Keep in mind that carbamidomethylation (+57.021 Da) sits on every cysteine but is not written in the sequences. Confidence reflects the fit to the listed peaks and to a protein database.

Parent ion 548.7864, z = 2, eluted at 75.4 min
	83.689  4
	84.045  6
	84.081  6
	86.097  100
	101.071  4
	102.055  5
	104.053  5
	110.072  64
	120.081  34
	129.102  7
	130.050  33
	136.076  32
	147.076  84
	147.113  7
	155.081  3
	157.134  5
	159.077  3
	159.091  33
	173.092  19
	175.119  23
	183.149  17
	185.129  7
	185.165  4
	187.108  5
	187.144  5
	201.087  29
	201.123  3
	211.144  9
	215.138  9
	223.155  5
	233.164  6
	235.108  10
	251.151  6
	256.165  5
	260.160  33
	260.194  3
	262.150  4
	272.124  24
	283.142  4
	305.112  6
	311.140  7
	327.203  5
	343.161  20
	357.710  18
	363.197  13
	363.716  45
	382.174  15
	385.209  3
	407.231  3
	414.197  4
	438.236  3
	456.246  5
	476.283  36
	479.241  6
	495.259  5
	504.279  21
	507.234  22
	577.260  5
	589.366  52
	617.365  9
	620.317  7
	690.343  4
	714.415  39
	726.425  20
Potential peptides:
  AEAAIAYFLQ (confidence 99%)
Precursor error: -1.7 ppm
Explained intensity: 49%
Bond coverage: 7 of 9
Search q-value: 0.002
Organism: Psylliodes chrysocephalus
Observed mass: 1095.558 Da
Cleavage: one end was not made by the enzyme
Order not shown by the fragments: A1-E2, A6-Y7
Peaks accounted for:
	83.689  4 [?]
	84.045  6 [imm E-H2O]
	84.081  6 [?]
	86.097  100 [imm L/I]
	101.071  4 [imm Q]
	102.055  5 [imm E]
	104.053  5 [?]
	110.072  64 [?]
	120.081  34 [imm F]
	129.102  7 [?]
	130.050  33 [y1-NH3]
	136.076  32 [imm Y]
	147.076  84 [y1]
	147.113  7 [?]
	155.081  3 [?]
	157.134  5 [int(AI-CO)]
	159.077  3 [?]
	159.091  33 [?]
	173.092  19 [a2]
	175.119  23 [?]
	183.149  17 [?]
	185.129  7 [int(AI)]
	185.165  4 [?]
	187.108  5 [?]
	187.144  5 [?]
	201.087  29 [b2]
	201.123  3 [?]
	211.144  9 [?]
	215.138  9 [?]
	223.155  5 [?]
	233.164  6 [?]
	235.108  10 [int(AY)]
	251.151  6 [?]
	256.165  5 [int(AAI)]
	260.160  33 [y2]
	260.194  3 [?]
	262.150  4 [?]
	272.124  24 [b3]
	283.142  4 [int(YF-CO)]
	305.112  6 [?]
	311.140  7 [int(YF)]
	327.203  5 [int(AAIA)]
	343.161  20 [b4]
	357.710  18 [?]
	363.197  13 [?]
	363.716  45 [?]
	382.174  15 [int(AYF)]
	385.209  3 [int(EAAI)]
	407.231  3 [y3]
	414.197  4 [?]
	438.236  3 [b5-H2O]
	456.246  5 [b5]
	476.283  36 [?]
	479.241  6 [?]
	495.259  5 [int(IAYF)]
	504.279  21 [?]
	507.234  22 [?]
	577.260  5 [?]
	589.366  52 [?]
	617.365  9 [?]
	620.317  7 [?]
	690.343  4 [b7]
	714.415  39 [?]
	726.425  20 [?]

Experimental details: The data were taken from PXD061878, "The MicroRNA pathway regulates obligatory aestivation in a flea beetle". Sample: Psylliodes chrysocephalus. The sample: material: whole body, adult females (pool of 4). Proteolysis: trypsin. The measurements used Q Exactive as the mass spectrometer and HCD for fragmentation.